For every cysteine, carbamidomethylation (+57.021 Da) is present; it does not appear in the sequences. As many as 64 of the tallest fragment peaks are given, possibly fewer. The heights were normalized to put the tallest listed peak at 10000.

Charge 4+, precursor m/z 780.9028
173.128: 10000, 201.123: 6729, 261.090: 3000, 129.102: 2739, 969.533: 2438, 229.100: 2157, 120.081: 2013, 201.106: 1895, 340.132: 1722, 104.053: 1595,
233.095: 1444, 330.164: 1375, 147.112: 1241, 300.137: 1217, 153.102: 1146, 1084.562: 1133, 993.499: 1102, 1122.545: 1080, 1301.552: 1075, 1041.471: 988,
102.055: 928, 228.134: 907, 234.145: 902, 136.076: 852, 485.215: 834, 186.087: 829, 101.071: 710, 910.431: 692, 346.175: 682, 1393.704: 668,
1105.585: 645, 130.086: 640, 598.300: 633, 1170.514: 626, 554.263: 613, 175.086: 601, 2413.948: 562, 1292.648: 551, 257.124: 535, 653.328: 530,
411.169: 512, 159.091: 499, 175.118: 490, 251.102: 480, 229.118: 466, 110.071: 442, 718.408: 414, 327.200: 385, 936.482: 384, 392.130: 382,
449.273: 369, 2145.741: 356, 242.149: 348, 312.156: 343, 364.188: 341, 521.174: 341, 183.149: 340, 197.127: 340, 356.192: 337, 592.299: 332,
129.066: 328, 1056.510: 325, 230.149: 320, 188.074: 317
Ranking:
1) SLEPMAGQLSNSVATKLTAVEGSMKENISK: fairly high
Chemical formula: C131H226N36O47S2
Monoisotopic mass: 3119.5843 Da
Mass error: -0.7 ppm
Share of listed intensity explained: 61%
Bond coverage: 10 of 29
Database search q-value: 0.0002
Protein match: Enhancer of mRNA-decapping protein 4 (EDC4, Q6P2E9)
Species: Homo sapiens
Neutral mass: 3119.582 Da
Labelled peaks: {"immonium Q": 101.071, "immonium E": 102.055, "immonium M": 104.053, "int(AG)": 129.066, "y1-H2O+": 129.102, "y1-NH3+": 130.086, "y1+": 147.112, "a2+": 173.128, "int(GQ)": 186.087, "int(PM-CO)": 201.106, "b2+": 201.123, "int(NI)": 228.134, "int(PM)": 229.100, "int(VE)": 229.118, "int(TK)": 230.149, "y2+": 234.145, "int(QL)": 242.149, "int(AGQ)": 257.124, "int(PMA)": 300.137, "b3-H2O+": 312.156, "b3+": 330.164, "int(PMAGQ)": 485.215, "int(PMAGQL)": 598.300, "y6+": 718.408, "b9-NH3+": 910.431, "y8+": 936.482, "y9+": 993.499, "y10+": 1122.545, "y12+": 1292.648, "y13+": 1393.704}

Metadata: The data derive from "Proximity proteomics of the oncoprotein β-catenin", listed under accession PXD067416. Biological source: Homo sapiens. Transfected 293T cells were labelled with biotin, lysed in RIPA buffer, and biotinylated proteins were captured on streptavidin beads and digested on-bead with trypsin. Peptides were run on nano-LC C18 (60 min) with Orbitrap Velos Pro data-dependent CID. Sample conditions: strain: HEK293T; material: cells, streptavidin pull-down of biotinylated proteins; treatment: biotin; dose: 500 µM biotin; time: 3 h biotin labelling; medium: DMEM with 10% fetal bovine serum. Enzyme used for proteolysis: trypsin. MS/MS on LTQ Orbitrap Velos, fragmentation by HCD.